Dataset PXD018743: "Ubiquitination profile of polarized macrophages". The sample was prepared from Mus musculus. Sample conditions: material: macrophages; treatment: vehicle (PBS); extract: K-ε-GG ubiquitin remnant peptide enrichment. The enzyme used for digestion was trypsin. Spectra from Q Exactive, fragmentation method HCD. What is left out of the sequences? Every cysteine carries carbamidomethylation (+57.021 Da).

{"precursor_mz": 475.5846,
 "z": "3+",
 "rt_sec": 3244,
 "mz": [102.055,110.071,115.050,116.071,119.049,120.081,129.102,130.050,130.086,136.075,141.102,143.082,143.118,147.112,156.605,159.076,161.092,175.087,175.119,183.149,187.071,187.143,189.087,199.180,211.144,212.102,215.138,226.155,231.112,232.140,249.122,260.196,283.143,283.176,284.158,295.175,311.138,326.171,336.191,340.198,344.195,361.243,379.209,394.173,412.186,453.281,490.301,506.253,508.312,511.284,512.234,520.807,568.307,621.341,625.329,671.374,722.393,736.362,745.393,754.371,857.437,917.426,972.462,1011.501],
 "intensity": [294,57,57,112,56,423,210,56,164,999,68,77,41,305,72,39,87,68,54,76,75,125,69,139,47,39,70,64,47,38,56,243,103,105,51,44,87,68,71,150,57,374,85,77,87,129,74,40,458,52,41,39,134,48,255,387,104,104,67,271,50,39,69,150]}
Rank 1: K[GG]PLDGEYFTLK
Chance of being right: 99%
Mods: a diglycine remnant of ubiquitin on K1
Chemical formula: C66H101N15O20
Calculated monoisotopic mass: 1423.7347 Da
Mass error: -1.9 ppm
Matched intensity: 76%
Bonds covered: 9 of 10
Neutral mass: 1423.732 Da
Peak labels:
- 147.112: y1
- 260.196: y2
- 361.243: y3
- 508.312: y4
- 671.374: y5
- 336.191: y5++
- 857.437: y7
- 972.462: y8
- 340.198: b2
- 453.281: b3
- 568.307: b4
- 625.329: b5
- 754.371: b6
- 917.426: b7
- 129.102: y1-H2O
- 130.086: y1-NH3
- 490.301: y4-H2O
- 736.362: b6-H2O
- 159.076: GE-CO internal
- 183.149: PL-CO internal
- 187.071: GE internal
- 187.143: TL-CO internal
- 211.144: PL internal
- 215.138: TL internal
- 231.112: FT-H2O internal
- 249.122: FT internal
- 283.143: YF-CO internal
- 311.138: YF internal
- 326.171: PLD internal
- 394.173: YFT-H2O internal
- 412.186: YFT internal
- 512.234: PLDGE internal
- 102.055: immonium E
- 120.081: immonium F
- 136.075: immonium Y